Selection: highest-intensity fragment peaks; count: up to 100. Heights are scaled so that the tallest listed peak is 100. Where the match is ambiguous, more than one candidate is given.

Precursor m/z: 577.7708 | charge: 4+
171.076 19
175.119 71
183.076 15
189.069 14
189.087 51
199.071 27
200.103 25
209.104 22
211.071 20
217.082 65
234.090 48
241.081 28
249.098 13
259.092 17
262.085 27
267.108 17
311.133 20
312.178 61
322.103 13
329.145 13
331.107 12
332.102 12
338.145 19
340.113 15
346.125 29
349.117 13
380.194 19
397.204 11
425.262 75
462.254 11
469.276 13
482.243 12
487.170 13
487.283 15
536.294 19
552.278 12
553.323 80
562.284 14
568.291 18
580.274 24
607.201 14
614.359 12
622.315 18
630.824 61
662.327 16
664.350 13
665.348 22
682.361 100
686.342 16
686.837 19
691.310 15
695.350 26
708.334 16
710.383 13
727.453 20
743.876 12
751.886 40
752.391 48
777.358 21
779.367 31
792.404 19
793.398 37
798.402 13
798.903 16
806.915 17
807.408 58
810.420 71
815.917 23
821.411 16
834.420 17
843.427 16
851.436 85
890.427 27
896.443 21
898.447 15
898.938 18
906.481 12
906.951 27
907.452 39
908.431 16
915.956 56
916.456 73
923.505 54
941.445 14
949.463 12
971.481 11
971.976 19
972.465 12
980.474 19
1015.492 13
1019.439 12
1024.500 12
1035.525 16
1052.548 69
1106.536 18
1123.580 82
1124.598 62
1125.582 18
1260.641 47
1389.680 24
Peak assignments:
m/z 175.119: y1+ +R
m/z 312.178: y2+ +H
m/z 425.262: y3+ +L
m/z 553.323: y4+ +Q
m/z 682.361: y5+ +E
m/z 810.420: y6+ +Q
m/z 923.505: y7+ +L
m/z 462.254: y7++
m/z 1052.548: y8+ +E
m/z 1123.580: y9+ +A
m/z 1260.641: y10+ +H
m/z 630.824: y10++
m/z 1389.680: y11+ +E
m/z 695.350: y11++
m/z 751.886: y12++ +L
m/z 815.917: y13++ +Q
m/z 851.436: y14++ +A
m/z 915.956: y15++ +E
m/z 980.474: y16++ +E
m/z 262.085: b2+ +C[Propionamide]S
m/z 349.117: b3+ +S
m/z 607.201: b5+ +EE
m/z 536.294: y4-NH3+
m/z 664.350: y5-H2O+
m/z 792.404: y6-H2O+
m/z 793.398: y6-NH3+
m/z 397.204: y6-NH3++
m/z 906.481: y7-NH3+
m/z 1035.525: y8-NH3+
m/z 622.315: y10-NH3++
m/z 686.342: y11-H2O++
m/z 686.837: y11-NH3++
m/z 806.915: y13-H2O++
m/z 807.408: y13-NH3++
m/z 906.951: y15-H2O++
m/z 907.452: y15-NH3++
m/z 971.481: y16-H2O++
m/z 971.976: y16-NH3++
m/z 1015.492: y17-NH3++
m/z 331.107: b3-H2O+
m/z 234.090: a2+
m/z 189.087: internal SE-CO
m/z 199.071: internal SE-H2O
m/z 200.103: internal AQ
m/z 209.104: internal HA
m/z 217.082: internal SE
m/z 241.081: internal EE-H2O
m/z 249.098: internal EH-H2O
m/z 259.092: internal EE
m/z 267.108: internal EH
m/z 311.133: internal EAQ-H2O
m/z 329.145: internal EAQ
m/z 338.145: internal EHA
m/z 346.125: internal SEE
m/z 380.194: internal LEH
m/z 752.391: y12++ iso1
m/z 916.456: y15++ iso1
Candidate peptides:
- C[Propionamide]SSEEAQLEHAELQEQLHR, fair
Measured neutral mass: 2307.054 Da

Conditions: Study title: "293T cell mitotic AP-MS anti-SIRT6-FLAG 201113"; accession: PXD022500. Taxon: Homo sapiens. Recorded for this sample: strain: HEK293T; material: cells; treatment: paclitaxel (mitotic arrest); time: mitosis; medium: DMEM with 10% fetal bovine serum; extract: anti-FLAG immunoprecipitation, in-gel digest. Peptides were produced with trypsin as the protease. Spectra were acquired by HCD fragmentation; the instrument was Q Exactive HF.